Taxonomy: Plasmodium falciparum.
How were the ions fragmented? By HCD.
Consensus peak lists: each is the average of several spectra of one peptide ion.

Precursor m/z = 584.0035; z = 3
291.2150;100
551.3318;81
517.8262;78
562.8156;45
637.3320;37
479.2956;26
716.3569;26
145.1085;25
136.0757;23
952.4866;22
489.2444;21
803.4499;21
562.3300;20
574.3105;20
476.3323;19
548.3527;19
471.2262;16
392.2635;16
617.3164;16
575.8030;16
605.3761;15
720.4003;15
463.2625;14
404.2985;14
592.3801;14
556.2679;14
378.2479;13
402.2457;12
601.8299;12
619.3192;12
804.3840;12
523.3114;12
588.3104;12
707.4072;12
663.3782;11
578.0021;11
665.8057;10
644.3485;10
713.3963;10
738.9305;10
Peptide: [+144.1021]-EVVEDVK[+144.1021]DGSLK[+144.1021] - 99%
Modified residues: an iTRAQ 4-plex tag on the N-terminus, an iTRAQ 4-plex tag on K7 and an iTRAQ 4-plex tag on K12
Molecular formula: C68[13C]9H132N17[15N]3O25
Calculated mass: 1748.9885 Da
Matched intensity: 34%
Backbone bonds with an ion: 6 of 11
Order taken from the database: V2-D5, V6-K7, G9-S10
What each peak is:
145.1085,whole tag
291.2150,y1
404.2985,y2
517.8262,y7^2
548.3527,y4
578.0021,precursor-18^3
601.8299,b8^2
663.3782,y5
716.3569,b5
738.9305,y11^2